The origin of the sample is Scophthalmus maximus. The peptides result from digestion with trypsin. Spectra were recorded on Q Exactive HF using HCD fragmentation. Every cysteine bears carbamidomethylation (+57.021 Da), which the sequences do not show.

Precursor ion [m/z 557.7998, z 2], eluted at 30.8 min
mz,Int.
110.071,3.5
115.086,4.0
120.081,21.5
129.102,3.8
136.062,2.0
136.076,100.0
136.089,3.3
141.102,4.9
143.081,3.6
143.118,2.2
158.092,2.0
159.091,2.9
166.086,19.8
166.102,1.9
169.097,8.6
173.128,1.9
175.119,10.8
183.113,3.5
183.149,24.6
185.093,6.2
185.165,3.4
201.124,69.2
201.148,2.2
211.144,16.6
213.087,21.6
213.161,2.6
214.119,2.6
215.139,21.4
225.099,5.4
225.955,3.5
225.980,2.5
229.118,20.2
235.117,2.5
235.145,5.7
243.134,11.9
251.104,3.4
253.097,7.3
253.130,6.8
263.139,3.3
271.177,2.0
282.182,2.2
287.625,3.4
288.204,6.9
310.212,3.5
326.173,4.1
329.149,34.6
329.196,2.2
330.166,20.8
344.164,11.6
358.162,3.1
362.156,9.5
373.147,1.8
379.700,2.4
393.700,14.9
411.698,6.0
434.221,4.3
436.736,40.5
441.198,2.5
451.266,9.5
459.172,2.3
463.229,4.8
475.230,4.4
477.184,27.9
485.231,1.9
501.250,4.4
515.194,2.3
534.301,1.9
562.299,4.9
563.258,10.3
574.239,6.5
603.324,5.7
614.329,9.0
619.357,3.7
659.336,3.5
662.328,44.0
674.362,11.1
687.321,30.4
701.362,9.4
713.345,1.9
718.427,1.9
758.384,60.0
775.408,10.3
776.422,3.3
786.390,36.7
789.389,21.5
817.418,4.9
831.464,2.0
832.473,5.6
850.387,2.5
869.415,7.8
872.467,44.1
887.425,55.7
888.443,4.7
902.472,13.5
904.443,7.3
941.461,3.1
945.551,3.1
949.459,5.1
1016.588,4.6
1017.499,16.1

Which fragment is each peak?
y1-NH3 at 158.092, y1 at 175.119, a2 at 215.139, b2 at 243.134, PIV internal at 310.212, y6-NH3^2 at 379.700, y3 at 434.221, y7^2 at 436.736, y4 at 563.258, y5 at 662.328, y6-NH3 at 758.384, y6 at 775.408, y7 at 872.467

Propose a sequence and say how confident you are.
LEPIVEQMR - 99%
Probable co-eluting peptide: DLEGSYYLR [z=2] - b2 at 229.118, y2 at 288.204, b3 at 358.162, y3 at 451.266, y4 at 614.329, y5 at 701.362, y7 at 887.425